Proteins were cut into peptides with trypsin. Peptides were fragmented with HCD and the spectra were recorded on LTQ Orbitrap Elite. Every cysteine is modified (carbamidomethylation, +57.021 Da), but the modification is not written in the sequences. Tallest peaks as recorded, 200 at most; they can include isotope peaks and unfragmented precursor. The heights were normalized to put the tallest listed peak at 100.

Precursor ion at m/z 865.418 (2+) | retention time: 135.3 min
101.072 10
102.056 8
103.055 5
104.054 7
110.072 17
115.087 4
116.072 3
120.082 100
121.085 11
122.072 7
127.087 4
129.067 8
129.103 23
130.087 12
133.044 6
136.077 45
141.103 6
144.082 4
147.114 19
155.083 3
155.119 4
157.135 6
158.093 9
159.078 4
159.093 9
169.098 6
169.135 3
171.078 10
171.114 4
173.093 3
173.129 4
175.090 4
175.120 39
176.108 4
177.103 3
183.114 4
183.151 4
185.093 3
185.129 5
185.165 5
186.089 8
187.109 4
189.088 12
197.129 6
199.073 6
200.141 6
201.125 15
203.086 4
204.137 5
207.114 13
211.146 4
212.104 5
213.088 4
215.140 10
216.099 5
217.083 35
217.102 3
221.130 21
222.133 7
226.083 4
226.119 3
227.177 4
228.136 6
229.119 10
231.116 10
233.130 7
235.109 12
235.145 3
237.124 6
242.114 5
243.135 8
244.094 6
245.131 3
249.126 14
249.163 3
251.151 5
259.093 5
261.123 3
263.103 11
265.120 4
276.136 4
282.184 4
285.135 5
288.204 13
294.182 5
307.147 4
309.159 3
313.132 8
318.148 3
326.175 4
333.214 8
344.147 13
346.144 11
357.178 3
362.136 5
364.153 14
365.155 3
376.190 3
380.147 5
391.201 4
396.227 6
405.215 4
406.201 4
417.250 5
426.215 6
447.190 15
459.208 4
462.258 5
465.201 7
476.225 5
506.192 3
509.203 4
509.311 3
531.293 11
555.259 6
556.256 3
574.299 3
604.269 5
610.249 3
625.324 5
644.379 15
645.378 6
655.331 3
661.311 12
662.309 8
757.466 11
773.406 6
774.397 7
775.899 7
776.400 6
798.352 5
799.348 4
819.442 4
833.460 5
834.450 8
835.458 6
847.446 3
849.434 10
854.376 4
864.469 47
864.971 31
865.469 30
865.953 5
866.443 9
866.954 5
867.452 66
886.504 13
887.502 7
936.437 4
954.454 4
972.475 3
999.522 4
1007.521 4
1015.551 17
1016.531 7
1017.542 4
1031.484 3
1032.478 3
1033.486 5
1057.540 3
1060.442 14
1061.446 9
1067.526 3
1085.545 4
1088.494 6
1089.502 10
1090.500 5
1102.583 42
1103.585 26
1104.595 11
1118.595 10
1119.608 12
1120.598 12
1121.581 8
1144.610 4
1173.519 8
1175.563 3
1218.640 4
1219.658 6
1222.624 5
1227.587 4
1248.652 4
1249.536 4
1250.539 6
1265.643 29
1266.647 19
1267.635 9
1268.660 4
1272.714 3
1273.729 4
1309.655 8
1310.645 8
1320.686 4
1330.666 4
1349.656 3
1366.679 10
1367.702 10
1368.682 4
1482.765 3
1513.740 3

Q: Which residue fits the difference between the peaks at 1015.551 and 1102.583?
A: Observed difference: 87.032. Matching residue: serine (S). Residue mass: 87.032.

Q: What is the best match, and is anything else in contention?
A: TDFTYSEEILNELR
Estimated confidence: 99%

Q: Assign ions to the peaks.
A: 120.082 = F immonium, 136.077 = Y immonium, 1102.583 = y9, 175.120 = y1, 217.083 = b2, 1265.643 = y10, 1103.585 = y9 isotope, 1266.647 = y10 isotope, 1015.551 = y8, 447.190 = b4-H2O, 644.379 = y5, 364.153 = b3, 886.504 = y7, 288.204 = y2, 189.088 = a2, 757.466 = y6, 1104.595 = y9 2nd isotope, 531.293 = y4, 121.085 = F immonium isotope, 346.144 = b3-H2O, 1366.679 = y11, 158.093 = y1-NH3, 102.056 = E immonium, 887.502 = y7 isotope, 465.201 = b4, 645.378 = y5 isotope, 199.073 = b2-H2O, 380.147 = internal-YSE, 417.250 = y3, 362.136 = internal-YSE-H2O, 1085.545 = y9-NH3, 459.208 = internal-SEEI, 1349.656 = y11-NH3, 357.178 = internal-LNE, 610.249 = b5-H2O, 365.155 = b3 isotope

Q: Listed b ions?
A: b2, b3 and b4.

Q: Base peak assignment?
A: The peak at m/z 120.082 is the ion F immonium, which here means the immonium ion of phenylalanine.